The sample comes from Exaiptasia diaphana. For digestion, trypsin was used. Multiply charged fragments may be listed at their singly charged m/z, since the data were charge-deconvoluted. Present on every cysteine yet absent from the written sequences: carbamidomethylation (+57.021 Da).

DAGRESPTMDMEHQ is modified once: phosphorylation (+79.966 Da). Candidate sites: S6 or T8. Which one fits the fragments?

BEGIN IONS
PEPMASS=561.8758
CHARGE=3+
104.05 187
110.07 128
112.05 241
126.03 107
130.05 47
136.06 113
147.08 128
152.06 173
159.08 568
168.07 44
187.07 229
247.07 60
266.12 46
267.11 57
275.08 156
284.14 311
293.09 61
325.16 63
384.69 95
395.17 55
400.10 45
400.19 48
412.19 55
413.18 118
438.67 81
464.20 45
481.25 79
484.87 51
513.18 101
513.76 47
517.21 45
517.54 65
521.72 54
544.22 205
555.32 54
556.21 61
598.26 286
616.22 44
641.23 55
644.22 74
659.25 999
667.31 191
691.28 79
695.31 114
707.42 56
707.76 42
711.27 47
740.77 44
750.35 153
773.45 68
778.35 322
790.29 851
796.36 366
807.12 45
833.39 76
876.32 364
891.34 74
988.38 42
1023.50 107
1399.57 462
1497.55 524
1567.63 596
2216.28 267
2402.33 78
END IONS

y7 at 891.34 and y8 at 988.38 will fit S6 but will not fit T8. The peptide is DAGRES(+79.97)PTMDMEHQ; the site is S6.

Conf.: 99%
Explained peaks: 147.08 -> y1, 284.14 -> y2, 413.18 -> y3, 544.22 -> y4, 659.25 -> y5, 790.29 -> y6, 891.34 -> y7, 988.38 -> y8, 1497.55 -> y12, 187.07 -> b2, 400.19 -> b4, 130.05 -> y1-NH3, 266.12 -> y2-H2O, 267.11 -> y2-NH3, 395.17 -> y3-H2O, 641.23 -> y5-H2O, 1399.57 -> y12-H3PO4, 740.77 -> y12-NH3++, 598.26 -> b6-H3PO4, 695.31 -> b7-H3PO4, 796.36 -> b8-H3PO4, 876.32 -> b8-H2O, 438.67 -> b8-H2O++, 464.20 -> b9-H3PO4++, 521.72 -> b10-H3PO4++, 159.08 -> a2, 247.07 -> int(MD), 513.18 -> int(DMEH), 104.05 -> immonium M, 110.07 -> immonium H